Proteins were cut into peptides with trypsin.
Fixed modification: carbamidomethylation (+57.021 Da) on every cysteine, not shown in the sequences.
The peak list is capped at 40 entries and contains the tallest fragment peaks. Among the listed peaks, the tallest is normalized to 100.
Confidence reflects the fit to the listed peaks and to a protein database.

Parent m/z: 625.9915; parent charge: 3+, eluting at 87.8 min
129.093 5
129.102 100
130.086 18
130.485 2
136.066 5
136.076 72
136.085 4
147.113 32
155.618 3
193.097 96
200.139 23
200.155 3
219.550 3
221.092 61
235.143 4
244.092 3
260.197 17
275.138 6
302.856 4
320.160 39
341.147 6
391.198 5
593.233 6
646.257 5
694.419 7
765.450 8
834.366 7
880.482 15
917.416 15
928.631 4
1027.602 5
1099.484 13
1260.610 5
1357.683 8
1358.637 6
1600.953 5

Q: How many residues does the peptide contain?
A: Peptide length = 18 residues.

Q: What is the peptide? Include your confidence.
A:
- GYVAKPGGEHDAGLTYIK (99%)

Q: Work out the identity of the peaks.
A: y1-H2O = 129.102, a2 = 193.097, Y immonium = 136.076, b2 = 221.092, b3 = 320.160, y1 = 147.113, internal-AK = 200.139, y1-NH3 = 130.086, y2 = 260.197, y8 = 880.482, y13 = 1357.683, y7 = 765.450, y6 = 694.419, internal-PGGE = 341.147, internal-PGGEHD = 593.233, b4 = 391.198, y12 = 1260.610, internal-GGE = 244.092

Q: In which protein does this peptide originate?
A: Formamidase (amiF, O25836, Helicobacter pylori), residues 283 to 300.

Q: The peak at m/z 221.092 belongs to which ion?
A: mz=221.092; ion=b2; description=the first 2 residues (GY), charge 1+

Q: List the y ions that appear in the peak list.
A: y1, y2, y6, y7, y8, y12 and y13.

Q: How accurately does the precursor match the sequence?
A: The theoretical value, m/z 625.9915, yields a relative error of 0.0 ppm.